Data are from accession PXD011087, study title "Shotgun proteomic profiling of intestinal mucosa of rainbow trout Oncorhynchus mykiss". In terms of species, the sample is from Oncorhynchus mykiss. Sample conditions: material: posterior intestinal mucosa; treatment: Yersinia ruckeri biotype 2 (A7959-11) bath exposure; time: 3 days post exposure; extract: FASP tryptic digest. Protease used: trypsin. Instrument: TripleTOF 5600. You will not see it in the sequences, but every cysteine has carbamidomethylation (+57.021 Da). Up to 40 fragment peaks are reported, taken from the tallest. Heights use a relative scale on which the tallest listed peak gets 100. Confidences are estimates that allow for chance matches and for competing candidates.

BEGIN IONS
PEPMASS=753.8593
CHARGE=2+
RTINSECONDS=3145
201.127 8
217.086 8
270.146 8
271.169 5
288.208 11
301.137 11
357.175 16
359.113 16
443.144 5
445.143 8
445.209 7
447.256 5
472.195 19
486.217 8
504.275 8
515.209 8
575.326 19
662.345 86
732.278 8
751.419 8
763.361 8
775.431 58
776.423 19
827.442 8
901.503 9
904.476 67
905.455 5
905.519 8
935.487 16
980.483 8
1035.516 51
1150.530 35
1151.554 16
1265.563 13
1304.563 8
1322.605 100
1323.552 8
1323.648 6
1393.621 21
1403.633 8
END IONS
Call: LAGDDMEISASELR
Confidence: 0.99
Modifications: none
Molecular formula: C61H103N17O25S
Precursor error: +0.6 ppm
Backbone bonds with an ion: 11 of 13
Neutral mass: 1505.704 Da
Residues the ladder does not order: S11-E12, L13-R14
Matched peaks: 288.21 -> y2, 357.18 -> b4, 472.20 -> b5, 504.28 -> y4, 575.33 -> y5, 662.35 -> y6, 732.28 -> b7, 775.43 -> y7, 904.48 -> y8, 1035.52 -> y9, 1150.53 -> y10, 1265.56 -> y11, 1304.56 -> y12-18, 1322.61 -> y12, 1393.62 -> y13